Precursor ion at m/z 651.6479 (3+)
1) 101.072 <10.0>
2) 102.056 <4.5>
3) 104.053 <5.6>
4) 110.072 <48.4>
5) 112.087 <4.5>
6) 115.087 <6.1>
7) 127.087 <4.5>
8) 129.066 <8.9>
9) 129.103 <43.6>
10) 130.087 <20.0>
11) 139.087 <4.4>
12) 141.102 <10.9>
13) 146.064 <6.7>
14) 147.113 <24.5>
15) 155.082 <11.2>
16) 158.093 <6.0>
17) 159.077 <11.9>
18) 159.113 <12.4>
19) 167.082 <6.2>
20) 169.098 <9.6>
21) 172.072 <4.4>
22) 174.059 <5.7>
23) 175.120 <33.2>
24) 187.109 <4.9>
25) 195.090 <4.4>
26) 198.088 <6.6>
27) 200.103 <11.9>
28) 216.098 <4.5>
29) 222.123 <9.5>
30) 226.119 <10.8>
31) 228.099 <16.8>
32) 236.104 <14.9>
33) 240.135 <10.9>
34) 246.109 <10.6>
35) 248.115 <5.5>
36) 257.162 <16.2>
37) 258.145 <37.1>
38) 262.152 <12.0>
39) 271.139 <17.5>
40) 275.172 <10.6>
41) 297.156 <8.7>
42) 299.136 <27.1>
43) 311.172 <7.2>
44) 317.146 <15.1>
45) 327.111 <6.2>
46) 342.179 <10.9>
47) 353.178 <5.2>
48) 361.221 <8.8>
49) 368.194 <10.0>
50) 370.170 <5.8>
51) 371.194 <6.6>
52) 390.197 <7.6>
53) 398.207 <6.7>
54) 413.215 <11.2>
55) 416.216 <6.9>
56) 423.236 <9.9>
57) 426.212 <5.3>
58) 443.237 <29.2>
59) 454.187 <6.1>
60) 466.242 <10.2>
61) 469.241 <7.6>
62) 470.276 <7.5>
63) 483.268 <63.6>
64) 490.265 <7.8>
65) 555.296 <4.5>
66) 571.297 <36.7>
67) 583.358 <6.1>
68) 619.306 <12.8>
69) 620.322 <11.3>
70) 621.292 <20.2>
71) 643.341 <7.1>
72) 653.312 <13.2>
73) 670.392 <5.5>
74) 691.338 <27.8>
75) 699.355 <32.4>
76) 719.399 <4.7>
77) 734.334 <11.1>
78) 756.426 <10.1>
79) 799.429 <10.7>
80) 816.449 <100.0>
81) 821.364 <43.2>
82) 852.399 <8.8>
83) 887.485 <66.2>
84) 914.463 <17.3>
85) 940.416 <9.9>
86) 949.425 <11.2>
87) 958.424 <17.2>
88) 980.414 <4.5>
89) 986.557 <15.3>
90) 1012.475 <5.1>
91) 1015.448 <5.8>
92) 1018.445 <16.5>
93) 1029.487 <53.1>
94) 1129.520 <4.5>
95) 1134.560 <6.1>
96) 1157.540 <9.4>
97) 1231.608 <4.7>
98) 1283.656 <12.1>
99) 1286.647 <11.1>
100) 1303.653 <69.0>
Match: GAAAAAAASGAAGGGGGGAGAGAPGGGR
Estimated confidence: probable, 90%
Modified residues: none
Formula: C76H125N31O30
Mass error: +0.5 ppm
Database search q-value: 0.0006
Protein match: Integrator complex subunit 3 (INTS3, Q68E01)
Location: 8-35
Protein's organism: Homo sapiens
Order taken from the database: G1-A2, S9-G10, A11-G15, G16-A21, G22-A23, P24-G27
Annotation: 101.072 (a2) | 112.087 (imm R-NH3) | 129.066 (b2) | 158.093 (y1-NH3) | 175.120 (y1) | 200.103 (b3) | 222.123 (y5++) | 271.139 (b4) | 342.179 (b5) | 413.215 (b6) | 426.212 (y5-NH3) | 443.237 (y5) | 466.242 (b7-H2O) | 555.296 (b8) | 571.297 (y7) | 699.355 (b10) | 1012.475 (b15)

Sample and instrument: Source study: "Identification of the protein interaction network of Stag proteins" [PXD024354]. Sample origin: Homo sapiens. Conditions of this sample: strain: HCT116 RAD21-mAID-mClover OsTIR1; material: chromatin-bound protein immunoprecipitate. The digest was prepared with trypsin. Instrument of acquisition: Q Exactive. Note that fragments of known charge are reported as if singly charged.